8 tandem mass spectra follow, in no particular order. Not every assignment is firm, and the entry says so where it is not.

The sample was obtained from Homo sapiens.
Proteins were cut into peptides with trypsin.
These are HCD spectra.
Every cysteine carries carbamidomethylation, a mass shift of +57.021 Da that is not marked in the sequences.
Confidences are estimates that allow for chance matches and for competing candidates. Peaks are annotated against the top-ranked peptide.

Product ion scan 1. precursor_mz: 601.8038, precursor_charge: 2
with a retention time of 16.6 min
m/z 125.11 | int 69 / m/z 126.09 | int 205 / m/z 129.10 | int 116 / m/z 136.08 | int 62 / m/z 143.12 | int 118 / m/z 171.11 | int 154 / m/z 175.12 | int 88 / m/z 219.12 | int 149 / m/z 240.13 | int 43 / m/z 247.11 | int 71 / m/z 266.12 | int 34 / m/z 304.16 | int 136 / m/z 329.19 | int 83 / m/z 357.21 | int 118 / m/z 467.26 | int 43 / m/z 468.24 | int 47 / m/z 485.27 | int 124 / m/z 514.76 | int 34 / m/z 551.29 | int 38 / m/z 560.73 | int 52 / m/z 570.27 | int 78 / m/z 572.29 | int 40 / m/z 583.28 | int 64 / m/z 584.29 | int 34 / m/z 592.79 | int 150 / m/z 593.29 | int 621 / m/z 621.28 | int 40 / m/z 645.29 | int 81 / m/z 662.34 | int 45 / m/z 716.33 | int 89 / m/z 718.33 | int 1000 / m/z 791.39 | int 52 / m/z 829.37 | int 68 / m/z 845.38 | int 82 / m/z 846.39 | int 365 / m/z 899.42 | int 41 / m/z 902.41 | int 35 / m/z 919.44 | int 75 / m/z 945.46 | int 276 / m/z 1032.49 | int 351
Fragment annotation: 175.12 [y_1], 304.16 [y_2], 621.28 [y_5], 718.33 [y_6], 846.39 [y_7], 945.46 [y_8], 1032.49 [y_9], 171.11 [b_1], 357.21 [b_3], 485.27 [b_4], 829.37 [y_7-NH3], 240.13 [b_2-H2O], 467.26 [b_4-H2O], 468.24 [b_4-NH3], 143.12 [a_1], 592.79 [parent-H2O(2+)], 593.29 [parent-NH3(2+)]
Possible peptides:
#1 [Acetyl]-KSVQPTSEER - confident
Calculated mass: 1201.5939 Da | Taxon: Homo sapiens | Measured neutral mass: 1201.593 Da | Stretches of unproven order: T6-E8

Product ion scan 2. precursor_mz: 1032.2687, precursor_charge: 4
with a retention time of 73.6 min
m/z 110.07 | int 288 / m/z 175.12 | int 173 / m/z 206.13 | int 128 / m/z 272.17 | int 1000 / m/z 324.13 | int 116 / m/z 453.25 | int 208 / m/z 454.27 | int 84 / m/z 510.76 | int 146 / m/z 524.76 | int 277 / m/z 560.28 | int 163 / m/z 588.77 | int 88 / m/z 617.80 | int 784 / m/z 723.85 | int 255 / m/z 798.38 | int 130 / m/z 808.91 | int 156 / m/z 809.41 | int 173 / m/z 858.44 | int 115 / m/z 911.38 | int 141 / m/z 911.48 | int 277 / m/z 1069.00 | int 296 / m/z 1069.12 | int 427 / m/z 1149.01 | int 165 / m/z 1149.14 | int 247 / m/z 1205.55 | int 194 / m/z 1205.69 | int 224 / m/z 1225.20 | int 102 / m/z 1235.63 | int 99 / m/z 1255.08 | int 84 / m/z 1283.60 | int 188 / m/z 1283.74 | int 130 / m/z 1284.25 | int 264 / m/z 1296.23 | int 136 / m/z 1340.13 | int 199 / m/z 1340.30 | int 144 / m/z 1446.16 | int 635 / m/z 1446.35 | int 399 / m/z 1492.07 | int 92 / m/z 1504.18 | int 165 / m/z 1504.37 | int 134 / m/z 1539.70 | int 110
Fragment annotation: 175.12 [y_1], 1205.69 [y_10-H2O], 110.07 [immonium H]
Possible peptides:
#1 [Acetyl]-KAPDAGGCLHADPDLGVLCPTGCQLQEALLQQERPIR - possible
Measured neutral mass: 4125.046 Da

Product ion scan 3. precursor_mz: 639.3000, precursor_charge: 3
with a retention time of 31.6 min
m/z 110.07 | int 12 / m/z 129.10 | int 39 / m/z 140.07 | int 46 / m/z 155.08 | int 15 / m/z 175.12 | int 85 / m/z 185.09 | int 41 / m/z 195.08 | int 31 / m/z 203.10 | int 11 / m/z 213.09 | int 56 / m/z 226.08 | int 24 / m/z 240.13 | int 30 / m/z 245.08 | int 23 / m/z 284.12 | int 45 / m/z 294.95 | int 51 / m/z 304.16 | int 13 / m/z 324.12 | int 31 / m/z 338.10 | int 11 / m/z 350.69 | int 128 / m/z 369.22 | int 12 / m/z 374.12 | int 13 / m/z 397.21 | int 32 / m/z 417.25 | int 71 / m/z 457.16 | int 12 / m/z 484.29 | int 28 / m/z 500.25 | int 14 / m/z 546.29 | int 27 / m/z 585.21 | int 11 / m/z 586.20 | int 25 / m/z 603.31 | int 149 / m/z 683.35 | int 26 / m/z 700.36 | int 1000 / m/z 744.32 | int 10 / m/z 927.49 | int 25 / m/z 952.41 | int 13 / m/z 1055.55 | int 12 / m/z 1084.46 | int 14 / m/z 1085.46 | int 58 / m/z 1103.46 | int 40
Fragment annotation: 175.12 [y_1], 304.16 [y_2], 417.25 [y_3], 546.29 [y_4], 603.31 [y_5], 700.36 [y_6], 350.69 [y_6(2+)], 927.49 [y_8], 1055.55 [y_9], 1103.46 [b_9], 213.09 [b_2-H2O], 457.16 [b_4-H2O], 586.20 [b_5-H2O], 203.10 [a_2], 155.08 [int(PG)], 245.08 [int(EN[Deamidated])], 284.12 [int(PGE)], 374.12 [int(EN[Deamidated]E)], 397.21 [int(IPGE)], 484.29 [int(KQNI)], 500.25 [int(EKQN)]
Possible peptides:
#1 ETEN[Deamidated]EEKQNIPGEIER - probable
Calculated mass: 1914.8807 Da | Taxon: Homo sapiens | Measured neutral mass: 1914.878 Da | Stretches of unproven order: E1-K7

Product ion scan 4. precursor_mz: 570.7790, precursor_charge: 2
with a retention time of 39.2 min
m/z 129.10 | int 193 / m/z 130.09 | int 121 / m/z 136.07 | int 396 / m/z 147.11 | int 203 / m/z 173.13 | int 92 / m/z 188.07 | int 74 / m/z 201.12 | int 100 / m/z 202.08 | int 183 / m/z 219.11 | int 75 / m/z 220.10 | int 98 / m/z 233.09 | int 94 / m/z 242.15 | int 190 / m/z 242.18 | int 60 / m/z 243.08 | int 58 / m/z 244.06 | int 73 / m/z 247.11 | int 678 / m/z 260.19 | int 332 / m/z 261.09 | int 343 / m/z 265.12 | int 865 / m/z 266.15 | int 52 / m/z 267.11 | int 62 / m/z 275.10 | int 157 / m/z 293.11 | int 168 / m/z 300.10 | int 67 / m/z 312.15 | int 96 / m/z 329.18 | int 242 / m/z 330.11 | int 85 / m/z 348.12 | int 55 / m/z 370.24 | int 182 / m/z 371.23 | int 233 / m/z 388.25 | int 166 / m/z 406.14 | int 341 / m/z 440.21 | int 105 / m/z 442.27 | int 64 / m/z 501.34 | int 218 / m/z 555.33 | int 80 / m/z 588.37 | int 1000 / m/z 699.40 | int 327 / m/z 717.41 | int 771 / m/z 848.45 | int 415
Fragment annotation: 147.11 [y_1], 260.19 [y_2], 388.25 [y_3], 501.34 [y_4], 588.37 [y_5], 717.41 [y_6], 848.45 [y_7], 293.11 [b_2], 129.10 [y_1-H2O], 130.09 [y_1-NH3], 242.18 [y_2-H2O], 370.24 [y_3-H2O], 371.23 [y_3-NH3], 699.40 [y_6-H2O], 275.10 [b_2-H2O], 406.14 [b_3-H2O], 265.12 [a_2], 173.13 [int(SL-CO)], 201.12 [int(SL)], 233.09 [int(ME-CO)], 242.15 [int(LQ)], 243.08 [int(ME-H2O)], 261.09 [int(ME)], 329.18 [int(SLQ)], 330.11 [int(MES-H2O)], 348.12 [int(MES)], 136.07 [immonium Y]
Possible peptides:
#1 EYMESLQLK - confident
Calculated mass: 1139.5533 Da | Taxon: Homo sapiens | Measured neutral mass: 1139.543 Da | Stretches of unproven order: E1-Y2

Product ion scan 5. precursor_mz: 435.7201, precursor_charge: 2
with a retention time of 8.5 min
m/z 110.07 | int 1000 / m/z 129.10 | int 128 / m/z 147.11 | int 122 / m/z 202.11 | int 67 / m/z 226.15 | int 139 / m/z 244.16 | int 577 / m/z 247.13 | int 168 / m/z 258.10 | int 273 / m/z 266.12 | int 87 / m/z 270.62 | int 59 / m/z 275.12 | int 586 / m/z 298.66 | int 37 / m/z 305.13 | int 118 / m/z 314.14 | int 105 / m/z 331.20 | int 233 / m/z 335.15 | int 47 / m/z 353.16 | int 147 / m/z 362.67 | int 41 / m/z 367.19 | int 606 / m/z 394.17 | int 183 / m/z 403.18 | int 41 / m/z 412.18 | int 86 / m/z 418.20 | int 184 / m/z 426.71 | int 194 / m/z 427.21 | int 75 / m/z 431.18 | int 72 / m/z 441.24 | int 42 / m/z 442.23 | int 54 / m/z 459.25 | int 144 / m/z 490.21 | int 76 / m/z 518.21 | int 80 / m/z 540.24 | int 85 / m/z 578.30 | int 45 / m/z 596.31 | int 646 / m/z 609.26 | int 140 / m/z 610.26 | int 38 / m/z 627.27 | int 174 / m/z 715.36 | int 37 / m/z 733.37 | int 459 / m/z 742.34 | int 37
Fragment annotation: 147.11 [y_1], 244.16 [y_2], 331.20 [y_3], 459.25 [y_4], 596.31 [y_5], 298.66 [y_5(2+)], 733.37 [y_6], 367.19 [y_6(2+)], 275.12 [b_2], 412.18 [b_3], 540.24 [b_4], 270.62 [b_4(2+)], 627.27 [b_5], 314.14 [b_5(2+)], 362.67 [b_6(2+)], 129.10 [y_1-H2O], 226.15 [y_2-H2O], 441.24 [y_4-H2O], 442.23 [y_4-NH3], 578.30 [y_5-H2O], 715.36 [y_6-H2O], 394.17 [b_3-H2O], 609.26 [b_5-H2O], 305.13 [b_5-H2O(2+)], 247.13 [a_2], 426.71 [parent-H2O(2+)], 427.21 [parent-NH3(2+)], 266.12 [int(HQ)], 335.15 [int(HQS-H2O)], 353.16 [int(HQS)], 403.18 [int(HHQ)], 490.21 [int(HHQS)], 110.07 [immonium H]
Possible peptides:
#1 HHHQSPK - confident
Calculated mass: 869.4256 Da | Taxon: Homo sapiens | Measured neutral mass: 869.426 Da | Stretches of unproven order: none

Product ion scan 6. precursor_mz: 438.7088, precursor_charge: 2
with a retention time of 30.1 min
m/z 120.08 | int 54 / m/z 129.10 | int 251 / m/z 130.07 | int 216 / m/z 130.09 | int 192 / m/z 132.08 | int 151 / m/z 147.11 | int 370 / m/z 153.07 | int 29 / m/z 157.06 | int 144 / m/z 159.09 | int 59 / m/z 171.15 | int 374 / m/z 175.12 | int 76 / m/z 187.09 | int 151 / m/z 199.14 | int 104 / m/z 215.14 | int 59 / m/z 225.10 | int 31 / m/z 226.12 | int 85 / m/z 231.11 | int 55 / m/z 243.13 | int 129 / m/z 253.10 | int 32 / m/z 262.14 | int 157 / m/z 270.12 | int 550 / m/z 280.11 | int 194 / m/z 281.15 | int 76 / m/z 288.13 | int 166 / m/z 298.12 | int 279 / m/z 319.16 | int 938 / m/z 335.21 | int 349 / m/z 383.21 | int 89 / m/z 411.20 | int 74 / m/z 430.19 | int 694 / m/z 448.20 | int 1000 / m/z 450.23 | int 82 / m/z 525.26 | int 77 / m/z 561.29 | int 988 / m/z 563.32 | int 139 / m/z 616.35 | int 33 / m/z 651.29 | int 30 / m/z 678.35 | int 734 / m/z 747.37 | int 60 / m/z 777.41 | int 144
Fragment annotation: 147.11 [y_1], 262.14 [y_2], 319.16 [y_3], 448.20 [y_4], 561.29 [y_5], 281.15 [y_5(2+)], 747.37 [y_6], 129.10 [y_1-H2O], 130.09 [y_1-NH3], 298.12 [b_2-H2O], 411.20 [b_3-H2O], 288.13 [a_2], 430.19 [parent-NH3(2+)], 215.14 [int(IE-CO)], 243.13 [int(IE)], 159.09 [immonium W]
Possible peptides:
#1 Q[Deamidated]WIEGDK - confident
Calculated mass: 875.4025 Da | Taxon: Homo sapiens | Measured neutral mass: 875.403 Da | Stretches of unproven order: none

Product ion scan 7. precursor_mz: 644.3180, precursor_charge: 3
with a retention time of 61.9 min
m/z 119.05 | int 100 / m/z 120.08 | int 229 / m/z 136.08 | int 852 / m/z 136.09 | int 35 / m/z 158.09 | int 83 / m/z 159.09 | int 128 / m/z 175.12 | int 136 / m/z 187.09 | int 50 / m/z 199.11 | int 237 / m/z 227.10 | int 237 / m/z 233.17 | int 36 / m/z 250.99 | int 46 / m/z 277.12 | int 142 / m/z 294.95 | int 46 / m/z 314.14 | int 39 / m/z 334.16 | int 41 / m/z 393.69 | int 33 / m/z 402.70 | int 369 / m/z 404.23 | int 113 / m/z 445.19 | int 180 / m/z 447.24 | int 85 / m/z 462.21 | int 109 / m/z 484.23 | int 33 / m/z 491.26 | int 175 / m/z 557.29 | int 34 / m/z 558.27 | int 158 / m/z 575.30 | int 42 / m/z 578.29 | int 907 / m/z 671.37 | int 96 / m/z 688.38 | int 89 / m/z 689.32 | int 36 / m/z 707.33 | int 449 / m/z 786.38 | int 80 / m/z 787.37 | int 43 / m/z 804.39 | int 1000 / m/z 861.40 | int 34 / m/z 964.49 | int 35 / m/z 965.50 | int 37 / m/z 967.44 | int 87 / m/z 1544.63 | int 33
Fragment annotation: 175.12 [y_1], 404.23 [y_4], 491.26 [y_5], 578.29 [y_6], 707.33 [y_7], 804.39 [y_8], 402.70 [y_8(2+)], 967.44 [y_9], 484.23 [y_9(2+)], 462.21 [b_3], 575.30 [b_4], 688.38 [b_5], 964.49 [b_7], 158.09 [y_1-NH3], 689.32 [y_7-H2O], 786.38 [y_8-H2O], 787.37 [y_8-NH3], 393.69 [y_8-H2O(2+)], 445.19 [b_3-NH3], 557.29 [b_4-H2O], 558.27 [b_4-NH3], 199.11 [int(PE-CO)], 227.10 [int(PE)], 277.12 [int(FE)], 314.14 [int(PES)], 334.16 [int(FW)], 447.24 [int(FWL)], 120.08 [immonium F], 136.08 [immonium Y], 159.09 [immonium W], 965.50 [b_7 iso1]
Possible peptides:
#1 QFWLLFEYPESSSAAR - confident
Calculated mass: 1929.9261 Da | Taxon: Homo sapiens | Measured neutral mass: 1929.932 Da | Stretches of unproven order: Q1-W3, F6-E7, S13-A15

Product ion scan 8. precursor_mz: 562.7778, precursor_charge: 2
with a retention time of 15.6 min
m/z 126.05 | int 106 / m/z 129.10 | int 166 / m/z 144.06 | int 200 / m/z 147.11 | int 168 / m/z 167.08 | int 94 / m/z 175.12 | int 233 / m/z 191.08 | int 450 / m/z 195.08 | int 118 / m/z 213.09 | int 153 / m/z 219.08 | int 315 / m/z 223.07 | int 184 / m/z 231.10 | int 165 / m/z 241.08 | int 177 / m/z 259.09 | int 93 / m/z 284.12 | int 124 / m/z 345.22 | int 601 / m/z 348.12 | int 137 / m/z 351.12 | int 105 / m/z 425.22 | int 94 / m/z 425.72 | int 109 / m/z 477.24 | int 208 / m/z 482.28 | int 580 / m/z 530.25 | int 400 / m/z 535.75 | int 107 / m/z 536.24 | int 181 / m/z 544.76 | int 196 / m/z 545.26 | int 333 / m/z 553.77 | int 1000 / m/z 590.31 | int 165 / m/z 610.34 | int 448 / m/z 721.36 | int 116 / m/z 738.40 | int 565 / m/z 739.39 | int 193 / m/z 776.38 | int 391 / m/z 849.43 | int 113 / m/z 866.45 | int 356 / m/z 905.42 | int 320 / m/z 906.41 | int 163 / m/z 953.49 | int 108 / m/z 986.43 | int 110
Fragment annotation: 175.12 [y_1], 345.22 [y_3], 482.28 [y_4], 610.34 [y_5], 738.40 [y_6], 866.45 [y_7], 953.49 [y_8], 477.24 [y_8(2+)], 259.09 [b_2], 721.36 [y_6-NH3], 849.43 [y_7-NH3], 241.08 [b_2-H2O], 144.06 [a_1], 231.10 [a_2], 553.77 [parent-H2O(2+)]
Possible peptides:
#1 [Acetyl]-ESQQQHGLR - confident
Calculated mass: 1123.5370 Da | Taxon: Homo sapiens | Measured neutral mass: 1123.541 Da | Stretches of unproven order: G7-L8
Likely also present: M[Oxidation]AEGEAEGSVK (2+, m/z 562.25): 147.11 [y_1], 219.08 [b_2], 348.12 [b_3], 590.31 [y_6], 776.38 [y_8], 905.42 [y_9]